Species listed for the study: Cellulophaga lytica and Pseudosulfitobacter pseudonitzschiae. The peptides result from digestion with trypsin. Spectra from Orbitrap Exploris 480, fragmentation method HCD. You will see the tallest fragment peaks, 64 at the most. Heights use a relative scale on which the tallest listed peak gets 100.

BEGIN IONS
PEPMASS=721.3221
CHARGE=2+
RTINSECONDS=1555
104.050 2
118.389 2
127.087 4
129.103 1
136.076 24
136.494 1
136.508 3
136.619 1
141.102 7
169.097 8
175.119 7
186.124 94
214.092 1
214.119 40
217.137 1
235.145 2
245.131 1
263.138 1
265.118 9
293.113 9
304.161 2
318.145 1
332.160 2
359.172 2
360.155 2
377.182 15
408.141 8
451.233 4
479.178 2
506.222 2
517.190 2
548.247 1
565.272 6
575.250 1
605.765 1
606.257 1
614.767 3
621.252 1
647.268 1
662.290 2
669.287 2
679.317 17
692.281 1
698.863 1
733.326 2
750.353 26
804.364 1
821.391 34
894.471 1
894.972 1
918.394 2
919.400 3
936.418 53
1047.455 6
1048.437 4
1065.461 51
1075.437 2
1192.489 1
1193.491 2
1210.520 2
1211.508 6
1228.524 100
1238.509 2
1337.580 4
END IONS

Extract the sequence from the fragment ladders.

With a charge of 2+, the precursor at m/z 721.3221 amounts to 1440.630 Da as a neutral molecule.

y-ion ladder, read starting at the C-terminus, from H2O plus a proton (19.018):
y1 175.119: +156.101 = R
y2 304.161: +129.042 = E
y3 451.233: +147.072 = F
y4 565.272: +114.039 = N
y5 679.317: +114.045 = N
y6 750.353: +71.036 = A
y7 821.391: +71.038 = A
y8 936.418: +115.027 = D
y9 1065.461: +129.043 = E
y10 1228.524: +163.063 = Y
MH+ minus the last y ion: 213.11 = a gap that may be G + R, or N + V (this step gives no order)

b ladder, read from the N-terminal end, beginning with a proton (1.007):
b2 214.119: +213.112 = a gap that may be G + R, or N + V (this step gives no order)
b3 377.182: +163.063 = Y
b4 506.222: +129.040 = E
b5 621.252: +115.030 = D

Partial sequence: <213.112>YEDAANNFER.

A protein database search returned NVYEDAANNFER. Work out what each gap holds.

The gap of 213.112 is NV, calculated 213.111.
Peptide mass: 1440.627 Da (calculated).

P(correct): 99%
Peak labels: 136.076 = Imm-Y, 175.119 = y1, 186.124 = a2, 214.119 = b2, 235.145 = VY-28 internal, 263.138 = VY internal, 265.118 = YE-28 internal, 293.113 = YE internal, 304.161 = y2, 359.172 = b3-18, 360.155 = b3-17, 377.182 = b3, 408.141 = YED internal, 451.233 = y3, 479.178 = YEDA internal, 506.222 = b4, 548.247 = y4-17, 565.272 = y4, 605.765 = y10-18^2, 606.257 = y10-17^2, 614.767 = y10^2, 621.252 = b5, 662.290 = y5-17, 679.317 = y5, 733.326 = y6-17, 750.353 = y6, 804.364 = y7-17, 821.391 = y7, 919.400 = y8-17, 936.418 = y8, 1047.455 = y9-18, 1048.437 = y9-17, 1065.461 = y9, 1210.520 = y10-18, 1211.508 = y10-17, 1228.524 = y10